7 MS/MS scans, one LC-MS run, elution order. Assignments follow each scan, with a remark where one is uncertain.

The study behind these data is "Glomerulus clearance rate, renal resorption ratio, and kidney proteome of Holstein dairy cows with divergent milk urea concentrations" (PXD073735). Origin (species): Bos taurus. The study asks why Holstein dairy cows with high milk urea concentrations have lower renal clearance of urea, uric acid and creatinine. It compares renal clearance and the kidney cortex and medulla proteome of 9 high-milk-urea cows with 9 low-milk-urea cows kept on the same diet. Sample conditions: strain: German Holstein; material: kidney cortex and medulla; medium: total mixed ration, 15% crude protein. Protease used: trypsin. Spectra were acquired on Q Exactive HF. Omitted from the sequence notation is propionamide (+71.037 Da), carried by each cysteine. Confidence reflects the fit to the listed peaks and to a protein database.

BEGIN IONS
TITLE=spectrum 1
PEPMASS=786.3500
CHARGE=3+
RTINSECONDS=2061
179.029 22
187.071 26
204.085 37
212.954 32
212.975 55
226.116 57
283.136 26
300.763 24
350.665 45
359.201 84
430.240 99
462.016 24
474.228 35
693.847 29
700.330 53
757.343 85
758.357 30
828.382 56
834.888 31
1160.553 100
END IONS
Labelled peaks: 359.201 y3+, 474.228 y4+, 350.665 y6++, 757.343 y7+, 828.382 y8+, 226.116 AGP internal
Top hit: SGAGTGEEPGSQGLNGEAGPEDPSR isolated at M+1
Estimated probability: 55%
Lower-ranked matches: another sequence or form (prob. 45%)
Neutral mass: 2356.028 Da (M+1 peak)

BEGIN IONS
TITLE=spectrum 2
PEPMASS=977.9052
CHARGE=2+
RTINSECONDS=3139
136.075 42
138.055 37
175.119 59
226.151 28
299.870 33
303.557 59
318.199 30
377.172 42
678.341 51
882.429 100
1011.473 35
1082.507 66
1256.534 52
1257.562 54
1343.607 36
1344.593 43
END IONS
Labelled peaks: 175.119 y1+, 377.172 y3+, 678.341 y6+, 882.429 y8+, 1011.473 y9+, 1082.507 y10+, 1256.534 y11+, 1343.607 y12+, 136.075 imm(Y)
Top hit: GSYECSCAEGFTSLSDR isolated at M+1
Estimated probability: 99%
Lower-ranked matches: none found
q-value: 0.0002
Neutral mass: 1953.796 Da (M+1 peak)
Order taken from the database: G1-C5, G10-F11, T12-L14, S15-D16

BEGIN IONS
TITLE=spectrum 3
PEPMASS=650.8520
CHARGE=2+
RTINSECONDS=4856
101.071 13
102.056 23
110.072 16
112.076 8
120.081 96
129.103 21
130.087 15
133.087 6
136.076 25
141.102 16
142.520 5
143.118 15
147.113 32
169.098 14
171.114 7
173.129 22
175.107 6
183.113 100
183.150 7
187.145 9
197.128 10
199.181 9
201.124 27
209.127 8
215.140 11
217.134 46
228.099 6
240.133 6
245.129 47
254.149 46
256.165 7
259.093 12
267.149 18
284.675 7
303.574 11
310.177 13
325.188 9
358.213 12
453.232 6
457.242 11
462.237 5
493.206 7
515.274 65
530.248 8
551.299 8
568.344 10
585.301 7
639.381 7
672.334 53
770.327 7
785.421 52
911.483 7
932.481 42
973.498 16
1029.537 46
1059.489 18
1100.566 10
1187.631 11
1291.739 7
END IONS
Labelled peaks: 147.113 y1+, 310.177 y2+, 457.242 y3+, 585.301 y4+, 672.334 y5+, 785.421 y6+, 932.481 y7+, 1029.537 y8+, 515.274 y8++, 1100.566 y9+, 201.124 b2+, 129.103 y1-H2O+, 130.087 y1-NH3+, 183.113 b2-H2O+, 254.149 b3-H2O+, 973.498 b9-H2O+, 173.129 a2+, 141.102 AP-CO internal, 169.098 AP internal, 217.134 PF-CO internal, 245.129 PF internal, 358.213 PFI internal, 101.071 imm(Q), 120.081 imm(F), 136.076 imm(Y)
Top hit: LSAPFISQFYK
Estimated probability: 99%
Lower-ranked matches: none found
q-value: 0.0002
Neutral mass: 1299.689 Da
Order taken from the database: L1-S2

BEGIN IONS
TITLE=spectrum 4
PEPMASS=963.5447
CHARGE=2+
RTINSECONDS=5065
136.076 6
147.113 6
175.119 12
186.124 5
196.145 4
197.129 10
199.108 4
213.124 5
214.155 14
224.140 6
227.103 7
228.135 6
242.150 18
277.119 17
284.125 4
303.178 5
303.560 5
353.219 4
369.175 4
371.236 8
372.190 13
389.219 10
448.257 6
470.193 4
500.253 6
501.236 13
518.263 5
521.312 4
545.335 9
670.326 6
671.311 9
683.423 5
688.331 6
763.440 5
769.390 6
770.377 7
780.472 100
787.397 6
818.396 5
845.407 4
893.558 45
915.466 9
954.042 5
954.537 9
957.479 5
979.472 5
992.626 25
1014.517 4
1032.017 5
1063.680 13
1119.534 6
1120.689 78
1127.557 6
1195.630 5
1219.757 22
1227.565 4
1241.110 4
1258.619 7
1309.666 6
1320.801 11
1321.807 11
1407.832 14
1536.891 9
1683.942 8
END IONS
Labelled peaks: 175.119 y1+, 303.178 y2+, 683.423 y6+, 780.472 y7+, 893.558 y8+, 992.626 y9+, 1120.689 y11+, 1219.757 y12+, 1320.801 y13+, 1407.832 y14+, 1683.942 y16+, 242.150 b2+, 389.219 b3+, 518.263 b4+, 763.440 y7-NH3+, 224.140 b2-H2O+, 372.190 b3-NH3+, 500.253 b4-H2O+, 501.236 b4-NH3+, 688.331 b6-H2O+, 787.397 b7-H2O+, 845.407 b8-NH3+, 915.466 b9-H2O+, 1014.517 b10-H2O+, 214.155 a2+, 954.042 prec-H2O++, 954.537 prec-NH3++, 228.135 VGA internal, 277.119 FE internal, 1321.807 y13+ isotope
Top hit: QLFESTVGAVLPGPLLQR isolated at M+1
Estimated probability: 99%
Lower-ranked matches: none found
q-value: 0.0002
Neutral mass: 1925.075 Da (M+1 peak)
Order taken from the database: Q1-L2, G8-A9, G13-L16

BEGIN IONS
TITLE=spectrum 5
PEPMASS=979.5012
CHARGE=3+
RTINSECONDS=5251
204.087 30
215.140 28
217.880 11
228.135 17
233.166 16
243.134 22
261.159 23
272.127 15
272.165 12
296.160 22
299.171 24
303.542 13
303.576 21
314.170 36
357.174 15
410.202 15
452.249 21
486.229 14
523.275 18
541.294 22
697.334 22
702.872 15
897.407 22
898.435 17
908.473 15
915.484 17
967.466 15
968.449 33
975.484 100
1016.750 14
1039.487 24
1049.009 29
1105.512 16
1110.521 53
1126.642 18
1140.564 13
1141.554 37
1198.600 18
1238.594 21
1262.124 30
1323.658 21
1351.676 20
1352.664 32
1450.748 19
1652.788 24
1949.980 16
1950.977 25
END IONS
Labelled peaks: 697.334 y5+, 897.407 y7+, 968.449 y8+, 1039.487 y9+, 1110.521 y10+, 1238.594 y11+, 1351.676 y12+, 1450.748 y13+, 1652.788 y15+, 1949.980 y18+, 975.484 y18++, 1049.009 y19++, 1141.554 y21++, 1262.124 y24++, 243.134 b2+, 314.170 b3+, 541.294 b6+, 272.127 y4-NH3++, 296.160 b3-H2O+, 452.249 b5-H2O+, 215.140 a2+, 228.135 AVG internal, 299.171 LGQ internal, 1950.977 y18+ isotope
Top hit: EIAVGALGQFPSISDVLQAAAAEHQEQR isolated at M+1
Estimated probability: 99%
Lower-ranked matches: none found
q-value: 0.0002
Neutral mass: 2935.482 Da (M+1 peak)
Order taken from the database: E1-I2, G5-A6, G8-Q9, P11-I13, S14-D15, A22-E23, H24-R28

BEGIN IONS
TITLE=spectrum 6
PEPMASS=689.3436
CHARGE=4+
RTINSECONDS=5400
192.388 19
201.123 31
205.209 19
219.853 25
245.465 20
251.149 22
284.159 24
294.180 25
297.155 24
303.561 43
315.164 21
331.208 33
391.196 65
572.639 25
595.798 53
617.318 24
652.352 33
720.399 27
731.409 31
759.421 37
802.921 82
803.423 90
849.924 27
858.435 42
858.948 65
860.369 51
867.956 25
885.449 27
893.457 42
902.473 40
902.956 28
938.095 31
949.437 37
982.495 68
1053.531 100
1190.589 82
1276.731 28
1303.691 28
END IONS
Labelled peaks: 331.208 y3+, 720.399 y6+, 982.495 y8+, 1053.531 y9+, 1190.589 y10+, 595.798 y10++, 1303.691 y11+, 802.921 y14++, 902.473 y16++, 949.437 b10+, 858.435 y15-NH3++, 893.457 y16-H2O++, 860.369 b9-H2O+, 201.123 LS internal, 251.149 LH internal, 803.423 y14++ isotope
Top hit: EPLSYSGGSAAQSTILHAFDEFLGVR isolated at M+2
Estimated probability: 85%
Lower-ranked matches: another sequence or form (prob. 15%)
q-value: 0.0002
Neutral mass: 2753.345 Da (M+2 peak)
Order taken from the database: E1-A10, A11-Q12, S13-I15, F19-D20, E21-L23, G24-R26

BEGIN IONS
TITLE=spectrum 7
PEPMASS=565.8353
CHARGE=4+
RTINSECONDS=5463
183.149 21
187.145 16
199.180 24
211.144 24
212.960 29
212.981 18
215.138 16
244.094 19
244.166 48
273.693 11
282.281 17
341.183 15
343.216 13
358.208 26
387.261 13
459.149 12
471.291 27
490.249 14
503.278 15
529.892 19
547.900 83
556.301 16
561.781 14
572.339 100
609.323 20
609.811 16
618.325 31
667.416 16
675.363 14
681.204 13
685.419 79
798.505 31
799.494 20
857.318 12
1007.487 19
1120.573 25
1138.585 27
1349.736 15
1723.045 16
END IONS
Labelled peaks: 244.166 y2+, 358.208 y3+, 471.291 y4+, 572.339 y5+, 685.419 y6+, 343.216 y6++, 798.505 y7+, 244.094 b2+, 1138.585 b10+, 618.325 b11++, 341.183 y3-NH3+, 667.416 y6-H2O+, 1007.487 b9-H2O+, 1120.573 b10-H2O+, 609.323 b11-H2O++, 609.811 b11-NH3++, 183.149 LP-CO internal, 187.145 LT-CO internal, 211.144 LP internal, 215.138 LT internal
Top hit: ENALM(+15.99)SLHILPLLLLTLNPK isolated at M+1
Estimated probability: 85%
Lower-ranked matches: another sequence or form (prob. 15%)
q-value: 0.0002
Neutral mass: 2259.312 Da (M+1 peak)
Order taken from the database: E1-N2, A3-L10, P19-K20